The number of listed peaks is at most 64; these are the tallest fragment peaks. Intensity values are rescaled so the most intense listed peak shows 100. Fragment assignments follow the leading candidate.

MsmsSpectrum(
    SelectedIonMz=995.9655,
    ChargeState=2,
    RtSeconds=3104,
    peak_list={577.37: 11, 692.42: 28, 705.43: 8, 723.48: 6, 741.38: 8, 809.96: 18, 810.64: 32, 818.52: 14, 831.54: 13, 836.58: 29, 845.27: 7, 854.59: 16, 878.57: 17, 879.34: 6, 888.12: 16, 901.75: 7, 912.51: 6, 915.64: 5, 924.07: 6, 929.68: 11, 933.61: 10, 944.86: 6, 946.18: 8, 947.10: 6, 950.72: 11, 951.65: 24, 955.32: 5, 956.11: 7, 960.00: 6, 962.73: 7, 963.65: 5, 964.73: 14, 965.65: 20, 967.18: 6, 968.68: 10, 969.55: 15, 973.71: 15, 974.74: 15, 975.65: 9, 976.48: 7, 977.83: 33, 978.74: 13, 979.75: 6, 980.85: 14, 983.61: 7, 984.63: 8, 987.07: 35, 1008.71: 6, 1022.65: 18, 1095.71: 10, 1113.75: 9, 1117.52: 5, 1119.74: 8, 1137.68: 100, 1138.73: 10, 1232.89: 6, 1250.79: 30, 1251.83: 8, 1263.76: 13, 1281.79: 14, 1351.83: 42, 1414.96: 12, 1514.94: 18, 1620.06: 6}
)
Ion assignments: 577.37 y5, 692.42 y6, 723.48 b6-H2O, 741.38 b6, 831.54 y15++, 836.58 b7-H2O, 854.59 b7, 878.57 y8, 888.12 y16++, 951.65 b8-H2O, 965.65 y9, 969.55 b8, 987.07 precursor-H2O++, 1008.71 b9-H2O, 1022.65 y10, 1095.71 b10-H2O, 1113.75 b10, 1119.74 y11-H2O, 1137.68 y11, 1138.73 y11 13C, 1250.79 y12, 1251.83 y12 13C, 1281.79 b12-H2O, 1351.83 y13, 1514.94 y14
Match: SELFYTLN(+0.98)GSSVDSQQSK (secure)
Modifications: deamidation on N8
Monoisotopic mass: 1989.9167 Da
Matched intensity: 57%
Protein match: Ubiquitin carboxyl-terminal hydrolase CYLD (Cyld, Q80TQ2)
Location: 349-366
Taxon: Mus musculus

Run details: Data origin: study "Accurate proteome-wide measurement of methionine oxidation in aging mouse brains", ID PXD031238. Species sampled: Mus musculus. Protease for the digest: trypsin. Measured on Orbitrap Fusion Lumos (CID). The fragment scans are low resolution (about ±0.5 m/z).